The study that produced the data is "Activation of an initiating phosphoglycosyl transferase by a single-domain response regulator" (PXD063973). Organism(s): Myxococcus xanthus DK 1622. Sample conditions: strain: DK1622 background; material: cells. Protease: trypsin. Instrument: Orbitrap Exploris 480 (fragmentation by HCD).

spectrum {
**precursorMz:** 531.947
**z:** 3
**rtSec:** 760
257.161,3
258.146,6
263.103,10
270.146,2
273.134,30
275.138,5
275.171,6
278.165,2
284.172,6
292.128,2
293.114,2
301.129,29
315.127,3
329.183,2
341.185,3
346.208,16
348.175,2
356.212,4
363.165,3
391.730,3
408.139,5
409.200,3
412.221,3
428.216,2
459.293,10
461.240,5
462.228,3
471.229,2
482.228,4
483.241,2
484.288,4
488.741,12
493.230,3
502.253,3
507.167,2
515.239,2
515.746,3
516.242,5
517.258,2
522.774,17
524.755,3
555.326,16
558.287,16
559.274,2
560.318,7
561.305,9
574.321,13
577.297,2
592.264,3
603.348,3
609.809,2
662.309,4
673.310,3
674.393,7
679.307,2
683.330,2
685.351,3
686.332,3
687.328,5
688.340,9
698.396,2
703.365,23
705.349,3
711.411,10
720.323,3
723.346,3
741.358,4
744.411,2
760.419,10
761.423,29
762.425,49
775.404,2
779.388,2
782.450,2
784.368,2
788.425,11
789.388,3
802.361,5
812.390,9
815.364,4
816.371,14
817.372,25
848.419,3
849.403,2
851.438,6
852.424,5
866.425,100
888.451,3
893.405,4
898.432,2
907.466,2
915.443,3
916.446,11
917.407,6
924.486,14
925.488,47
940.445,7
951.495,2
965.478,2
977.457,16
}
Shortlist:
1. SSIGHTSAAAGVASIHK 0.90
Calculated monoisotopic mass: 1592.8271 Da
Share of listed intensity explained: 9%
Order not fixed by the main ion series: S1-H5, T6-A8, S14-I15, H16-K17
Fragment assignments:
| m/z | ion |
|---|---|
| 270.146 | b3-H2O |
| 278.165 | y5^2 |
| 284.172 | y2 |
| 356.212 | y7^2 |
| 391.730 | y8^2 |
| 482.228 | b5 |
| 484.288 | y4 |
| 555.326 | y5 |
| 711.411 | y7 |
| 723.346 | b8-H2O |
| 741.358 | b8 |
| 782.450 | y8 |
| 812.390 | b9 |
| 940.445 | b11 |